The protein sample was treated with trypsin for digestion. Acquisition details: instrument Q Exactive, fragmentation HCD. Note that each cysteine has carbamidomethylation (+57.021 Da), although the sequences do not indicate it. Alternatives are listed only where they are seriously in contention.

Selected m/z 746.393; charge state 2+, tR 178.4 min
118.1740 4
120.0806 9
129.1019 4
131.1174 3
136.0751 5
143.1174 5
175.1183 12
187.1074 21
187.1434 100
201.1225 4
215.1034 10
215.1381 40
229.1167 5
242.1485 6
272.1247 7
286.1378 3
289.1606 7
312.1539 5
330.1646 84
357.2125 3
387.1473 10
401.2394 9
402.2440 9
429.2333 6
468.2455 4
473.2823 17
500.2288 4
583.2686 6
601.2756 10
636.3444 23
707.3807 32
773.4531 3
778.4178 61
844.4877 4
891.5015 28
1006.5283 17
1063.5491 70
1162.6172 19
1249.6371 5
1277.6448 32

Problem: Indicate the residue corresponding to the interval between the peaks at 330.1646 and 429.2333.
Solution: gap=99.0687; residue=valine (V); residue mass=99.0684

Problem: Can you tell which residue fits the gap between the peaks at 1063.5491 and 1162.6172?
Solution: Gap 99.0681: valine (V), residue mass 99.0684.

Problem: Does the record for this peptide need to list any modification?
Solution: Nope.

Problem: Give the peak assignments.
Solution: 175.1183 (y1), 289.1606 (y2), 402.2440 (y3), 473.2823 (y4), 636.3444 (y5), 707.3807 (y6), 778.4178 (y7), 891.5015 (y8), 1006.5283 (y9), 1063.5491 (y10), 1162.6172 (y11), 1277.6448 (y12), 215.1381 (b2), 330.1646 (b3), 429.2333 (b4), 601.2756 (b6), 312.1539 (b3-H2O), 468.2455 (b5-H2O), 583.2686 (b6-H2O), 187.1434 (a2), 401.2394 (a4), 187.1074 (internal-DV-CO), 201.1225 (internal-LD-CO), 215.1034 (internal-DV), 229.1167 (internal-LD), 272.1247 (internal-DVG), 286.1378 (internal-GDI), 387.1473 (internal-DVGD), 136.0751 (imm(Y))

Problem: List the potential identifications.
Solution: TLDVGDIAAYALNR
Probability correct: 0.99

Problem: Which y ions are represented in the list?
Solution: y1, y2, y3, y4, y5, y6, y7, y8, y9, y10, y11 and y12.

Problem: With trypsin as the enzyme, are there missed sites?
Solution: The peptide contains none.

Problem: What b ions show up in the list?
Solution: b2, b3, b4 and b6.

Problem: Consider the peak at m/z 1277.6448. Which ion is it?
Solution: Peak at m/z 1277.6448, assigned y12: the last 12 residues (DVGDIAAYALNR), charge 1+.